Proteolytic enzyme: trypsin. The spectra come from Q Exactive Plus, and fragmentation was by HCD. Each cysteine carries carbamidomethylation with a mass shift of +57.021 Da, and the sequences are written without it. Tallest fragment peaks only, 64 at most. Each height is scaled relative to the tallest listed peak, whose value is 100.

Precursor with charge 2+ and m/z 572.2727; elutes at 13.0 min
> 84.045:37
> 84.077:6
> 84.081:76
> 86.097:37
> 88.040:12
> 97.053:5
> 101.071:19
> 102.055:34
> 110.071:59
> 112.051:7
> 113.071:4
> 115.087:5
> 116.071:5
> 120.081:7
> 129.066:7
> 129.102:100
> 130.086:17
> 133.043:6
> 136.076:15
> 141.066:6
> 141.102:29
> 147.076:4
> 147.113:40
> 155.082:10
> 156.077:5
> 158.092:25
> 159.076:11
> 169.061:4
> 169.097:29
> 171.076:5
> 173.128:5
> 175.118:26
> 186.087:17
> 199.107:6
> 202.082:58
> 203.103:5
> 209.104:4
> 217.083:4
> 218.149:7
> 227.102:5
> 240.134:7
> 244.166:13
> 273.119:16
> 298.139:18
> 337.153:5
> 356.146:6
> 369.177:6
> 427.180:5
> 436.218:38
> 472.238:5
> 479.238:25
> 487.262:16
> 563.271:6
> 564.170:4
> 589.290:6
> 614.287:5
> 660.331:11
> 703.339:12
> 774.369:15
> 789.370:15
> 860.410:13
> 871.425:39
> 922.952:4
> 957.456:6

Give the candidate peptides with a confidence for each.
#1 SNAPAESPGSAR (99%)

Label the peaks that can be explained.
y1 = 175.12, y5 = 487.26, y7 = 703.34, y8 = 774.37, y9 = 871.43, y9++ = 436.22, b2 = 202.08, b3 = 273.12, y1-NH3 = 158.09, precursor-H2O++ = 563.27, internal APA = 240.13, internal PAE = 298.14, internal APAE = 369.18, immonium E-H2O = 84.05, immonium E = 102.06

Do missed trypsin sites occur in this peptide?
Zero.

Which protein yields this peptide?
Uncharacterized protein (GL50803_00137693, A8BWS7, Giardia intestinalis), residues 225 to 236.

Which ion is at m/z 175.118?
The signal at m/z 175.118 is annotated y1: the last residue (R), charge 1+.